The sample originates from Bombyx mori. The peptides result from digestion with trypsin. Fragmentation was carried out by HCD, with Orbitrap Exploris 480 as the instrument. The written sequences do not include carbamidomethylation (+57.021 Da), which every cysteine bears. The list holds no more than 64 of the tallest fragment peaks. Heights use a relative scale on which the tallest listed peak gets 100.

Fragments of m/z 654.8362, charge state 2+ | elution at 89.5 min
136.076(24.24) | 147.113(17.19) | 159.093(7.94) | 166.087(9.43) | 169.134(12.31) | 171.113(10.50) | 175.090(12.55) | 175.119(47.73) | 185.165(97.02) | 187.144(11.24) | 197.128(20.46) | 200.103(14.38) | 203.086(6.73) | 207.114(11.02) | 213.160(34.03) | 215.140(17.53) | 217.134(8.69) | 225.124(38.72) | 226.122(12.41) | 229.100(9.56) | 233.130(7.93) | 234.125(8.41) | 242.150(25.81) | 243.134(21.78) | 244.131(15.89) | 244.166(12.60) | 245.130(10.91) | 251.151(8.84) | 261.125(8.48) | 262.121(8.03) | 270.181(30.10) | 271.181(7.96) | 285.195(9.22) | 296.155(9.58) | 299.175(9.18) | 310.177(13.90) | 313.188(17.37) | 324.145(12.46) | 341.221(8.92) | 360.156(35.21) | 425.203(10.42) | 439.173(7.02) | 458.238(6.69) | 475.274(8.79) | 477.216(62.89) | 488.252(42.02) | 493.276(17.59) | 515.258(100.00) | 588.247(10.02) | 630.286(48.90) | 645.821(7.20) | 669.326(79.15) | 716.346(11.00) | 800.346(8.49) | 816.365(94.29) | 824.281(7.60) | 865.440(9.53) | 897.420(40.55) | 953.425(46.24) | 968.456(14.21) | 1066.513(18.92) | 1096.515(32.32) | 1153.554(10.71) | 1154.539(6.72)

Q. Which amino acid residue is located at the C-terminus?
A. That is tyrosine (Y).

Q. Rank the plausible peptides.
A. VLGAAPMPFDKY 99%

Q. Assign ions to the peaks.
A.
a2: 185.165
y5: 669.326
int PFDK: 488.252
y7: 897.420
int PFD: 360.156
b2: 213.160
y10: 1096.515
b3: 270.181
int LGA: 242.150
Y immonium: 136.076
int LGAA: 313.188
int GAA: 200.103
y8: 968.456
y2: 310.177
int PMPFDK: 716.346
y3: 425.203
int PMPFD: 588.247
b4: 341.221

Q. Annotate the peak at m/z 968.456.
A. m/z 968.456 = y8; the last 8 residues (APMPFDKY), charge 1+.

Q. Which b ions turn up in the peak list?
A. b2, b3 and b4.

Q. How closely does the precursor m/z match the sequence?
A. The calculated m/z equals 654.8365; accordingly, the error equals -0.4 ppm.